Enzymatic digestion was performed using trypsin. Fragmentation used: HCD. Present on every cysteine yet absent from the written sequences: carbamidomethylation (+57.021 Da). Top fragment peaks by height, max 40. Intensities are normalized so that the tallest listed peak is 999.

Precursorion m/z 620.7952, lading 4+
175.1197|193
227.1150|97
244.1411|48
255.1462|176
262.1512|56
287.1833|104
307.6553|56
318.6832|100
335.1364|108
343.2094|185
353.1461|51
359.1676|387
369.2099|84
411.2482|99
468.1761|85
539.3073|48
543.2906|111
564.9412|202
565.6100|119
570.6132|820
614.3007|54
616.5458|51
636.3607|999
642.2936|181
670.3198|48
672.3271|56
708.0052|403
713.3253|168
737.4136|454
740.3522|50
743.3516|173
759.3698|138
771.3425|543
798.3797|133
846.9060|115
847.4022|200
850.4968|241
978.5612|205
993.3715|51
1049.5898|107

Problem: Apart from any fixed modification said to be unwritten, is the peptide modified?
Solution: Negative.

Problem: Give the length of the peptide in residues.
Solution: It has 21 residues.

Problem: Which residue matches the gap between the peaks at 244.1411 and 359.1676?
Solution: Gap: 115.0265 | Match: aspartate (D) | Residue mass: 115.0269

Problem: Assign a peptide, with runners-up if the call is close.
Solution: SRDPWEPPREGREESEAEAPR (prob. 0.99)

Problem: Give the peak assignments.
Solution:
- y1, 175.1197
- b2-NH3, 227.1150
- b2, 244.1411
- y2-NH3, 255.1462
- y3, 343.2094
- b3, 359.1676
- y5, 543.2906
- y15+++, 570.6132
- precursor-NH3++++, 616.5458
- b5, 642.2936
- y6, 672.3271
- y18+++, 708.0052
- b18+++, 713.3253
- a6, 743.3516
- y7, 759.3698
- b6, 771.3425
- y20+++, 798.3797
- y15-NH3++, 846.9060
- y15-NH3++ M+1, 847.4022

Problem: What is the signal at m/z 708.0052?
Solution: The peak at m/z 708.0052 is y18+++: the last 18 residues (PWEPPREGREESEAEAPR), charge 3+.

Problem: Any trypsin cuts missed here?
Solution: The count is 3, after R2, R9 and R12.

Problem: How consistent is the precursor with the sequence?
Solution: From the calculated m/z, 620.7942, an error of +1.6 ppm follows.

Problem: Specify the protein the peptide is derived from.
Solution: Nestin (NES, P48681), residues 1161 to 1181.